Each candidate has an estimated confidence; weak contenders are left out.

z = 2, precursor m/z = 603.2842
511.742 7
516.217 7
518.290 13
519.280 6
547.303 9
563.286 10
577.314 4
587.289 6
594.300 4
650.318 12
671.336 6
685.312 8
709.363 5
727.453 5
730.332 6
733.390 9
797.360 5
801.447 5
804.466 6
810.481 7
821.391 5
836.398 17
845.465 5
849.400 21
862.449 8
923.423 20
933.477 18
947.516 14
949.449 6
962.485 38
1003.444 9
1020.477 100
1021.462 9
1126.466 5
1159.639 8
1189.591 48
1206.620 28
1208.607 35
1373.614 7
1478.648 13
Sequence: NAPSWMAIC[Carbamidomethyl]R - low, 50% / NAPSWMALC[Carbamidomethyl]R - low, 50%
The I/L forms fit the peaks equally well.
Measured neutral mass: 1204.554 Da
Matched peaks, taking the likeliest candidate: 519.280 = y4, 650.318 = y5, 836.398 = y6, 923.423 = y7, 1020.477 = y8, 1003.444 = y8-NH3

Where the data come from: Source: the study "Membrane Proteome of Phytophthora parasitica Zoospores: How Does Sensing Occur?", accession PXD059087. Sample from Phytophthora nicotianae. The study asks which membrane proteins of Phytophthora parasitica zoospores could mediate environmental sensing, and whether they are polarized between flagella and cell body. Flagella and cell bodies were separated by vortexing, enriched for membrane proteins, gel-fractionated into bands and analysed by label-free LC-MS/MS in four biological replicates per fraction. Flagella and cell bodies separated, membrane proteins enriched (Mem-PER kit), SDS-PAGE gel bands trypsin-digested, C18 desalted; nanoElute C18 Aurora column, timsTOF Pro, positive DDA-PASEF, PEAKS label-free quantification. Sample conditions: material: zoospore flagella membrane fraction; time: zoospore stage; medium: V8 liquid medium, then 2% water agar for 7 days, zoospores released in water; extract: membrane-enriched (Mem-PER), SDS-PAGE gel band in-gel tryptic digest. The digest was prepared with trypsin. Instrument used: timsTOF Pro.